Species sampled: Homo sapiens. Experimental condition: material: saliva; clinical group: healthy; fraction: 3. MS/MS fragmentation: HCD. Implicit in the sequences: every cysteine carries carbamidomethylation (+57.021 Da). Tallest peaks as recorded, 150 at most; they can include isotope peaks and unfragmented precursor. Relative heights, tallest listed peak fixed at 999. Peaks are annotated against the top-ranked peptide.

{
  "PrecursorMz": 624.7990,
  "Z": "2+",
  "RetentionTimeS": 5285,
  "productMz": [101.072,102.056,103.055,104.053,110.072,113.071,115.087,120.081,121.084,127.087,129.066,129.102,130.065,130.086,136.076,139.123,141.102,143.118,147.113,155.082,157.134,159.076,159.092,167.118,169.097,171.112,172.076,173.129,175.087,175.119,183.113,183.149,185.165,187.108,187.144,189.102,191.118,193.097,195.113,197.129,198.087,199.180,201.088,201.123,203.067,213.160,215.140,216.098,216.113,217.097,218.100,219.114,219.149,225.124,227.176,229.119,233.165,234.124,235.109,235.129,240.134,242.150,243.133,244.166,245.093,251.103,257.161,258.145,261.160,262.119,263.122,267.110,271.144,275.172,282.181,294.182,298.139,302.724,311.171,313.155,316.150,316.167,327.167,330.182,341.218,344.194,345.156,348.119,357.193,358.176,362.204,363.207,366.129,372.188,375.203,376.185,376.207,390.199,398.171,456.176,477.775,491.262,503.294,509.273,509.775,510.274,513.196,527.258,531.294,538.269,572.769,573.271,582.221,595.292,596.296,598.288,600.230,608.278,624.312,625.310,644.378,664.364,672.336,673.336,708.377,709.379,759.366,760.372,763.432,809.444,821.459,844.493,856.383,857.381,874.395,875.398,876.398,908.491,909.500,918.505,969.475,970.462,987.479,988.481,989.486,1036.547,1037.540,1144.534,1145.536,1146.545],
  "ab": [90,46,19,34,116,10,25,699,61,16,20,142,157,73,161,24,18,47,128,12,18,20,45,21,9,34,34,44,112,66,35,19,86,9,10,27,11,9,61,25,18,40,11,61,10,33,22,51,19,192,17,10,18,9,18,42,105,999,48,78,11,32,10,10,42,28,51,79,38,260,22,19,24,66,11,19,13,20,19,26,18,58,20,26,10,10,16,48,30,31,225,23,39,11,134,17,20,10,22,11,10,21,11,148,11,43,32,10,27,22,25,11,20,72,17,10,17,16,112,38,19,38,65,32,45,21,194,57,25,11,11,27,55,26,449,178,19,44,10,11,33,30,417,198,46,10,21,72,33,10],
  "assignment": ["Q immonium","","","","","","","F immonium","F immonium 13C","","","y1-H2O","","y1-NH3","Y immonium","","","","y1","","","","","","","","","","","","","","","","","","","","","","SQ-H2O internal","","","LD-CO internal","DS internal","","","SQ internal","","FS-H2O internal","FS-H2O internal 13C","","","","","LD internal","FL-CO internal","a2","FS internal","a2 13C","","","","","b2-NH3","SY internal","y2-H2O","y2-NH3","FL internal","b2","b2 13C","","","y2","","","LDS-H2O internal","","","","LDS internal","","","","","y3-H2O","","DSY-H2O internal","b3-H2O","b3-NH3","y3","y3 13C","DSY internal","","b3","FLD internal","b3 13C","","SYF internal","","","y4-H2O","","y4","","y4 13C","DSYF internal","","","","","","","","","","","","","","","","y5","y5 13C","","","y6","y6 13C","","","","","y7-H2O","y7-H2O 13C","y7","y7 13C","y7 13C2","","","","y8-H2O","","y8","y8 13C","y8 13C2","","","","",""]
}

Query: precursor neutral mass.
1247.583 Da, where the mass equals 2 times (m/z − 1.00728).

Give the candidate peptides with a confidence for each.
{"NFLDSYFSQK": "99%"}

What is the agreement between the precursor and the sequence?
Theoretical m/z = 624.7984, thus error = +1.0 ppm.

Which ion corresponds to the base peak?
m/z: 234.124 | Ion: a2 | Description: the first 2 residues (NF), charge 1+, minus CO

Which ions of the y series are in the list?
y1, y2, y3, y4, y5, y6, y7 and y8.

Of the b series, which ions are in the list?
b2 and b3.